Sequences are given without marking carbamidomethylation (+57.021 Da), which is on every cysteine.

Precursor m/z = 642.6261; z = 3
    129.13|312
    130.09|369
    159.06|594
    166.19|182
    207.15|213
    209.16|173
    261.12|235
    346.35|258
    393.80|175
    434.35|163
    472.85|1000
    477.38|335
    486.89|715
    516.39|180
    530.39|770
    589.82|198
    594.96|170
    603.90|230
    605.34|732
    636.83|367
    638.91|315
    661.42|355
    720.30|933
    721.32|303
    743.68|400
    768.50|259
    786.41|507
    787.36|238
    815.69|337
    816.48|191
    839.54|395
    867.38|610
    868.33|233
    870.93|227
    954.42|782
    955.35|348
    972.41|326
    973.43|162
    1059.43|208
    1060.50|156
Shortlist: {"GKERDEAWSFDGASENK": "confident"}
PTMs: none
Calculated monoisotopic mass: 1924.8551 Da
Error: +0.7 ppm
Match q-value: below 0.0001
Protein: Phosphatase and actin regulator 3 (Phactr3, Q8BYK5)
Protein positions: 335-351
Protein's organism: Mus musculus
Neutral mass: 1924.856 Da
Ions assigned: 261.12 [y2 +NK]; 605.34 [y6]; 720.30 [y7 +D]; 867.38 [y8 +F]; 434.35 [y8++]; 954.42 [y9 +S]; 870.93 [y15++]; 786.41 [b7]; 393.80 [b7++]; 972.41 [b8 +W]; 486.89 [b8++]; 1059.43 [b9 +S]; 530.39 [b9++]; 603.90 [b10++ +F]; 661.42 [b11++ +D]; 129.13 [y1-H2O]; 130.09 [y1-NH3]; 594.96 [b10-H2O++]; 477.38 [y4 or y9++]; 636.83 [precursor-H2O+++]; 159.06 [immonium W]; 721.32 [y7 isotope]; 787.36 [b7 isotope]; 868.33 [y8 isotope]; 955.35 [y9 isotope]; 973.43 [b8 isotope]; 1060.50 [b9 isotope]

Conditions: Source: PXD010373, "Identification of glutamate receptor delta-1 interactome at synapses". The sample originates from Mus musculus. Peptides were produced with trypsin as the protease. Fragmentation by HCD; spectra measured on Orbitrap Fusion Lumos. Fragment masses are of low resolution, good to about 0.5 m/z.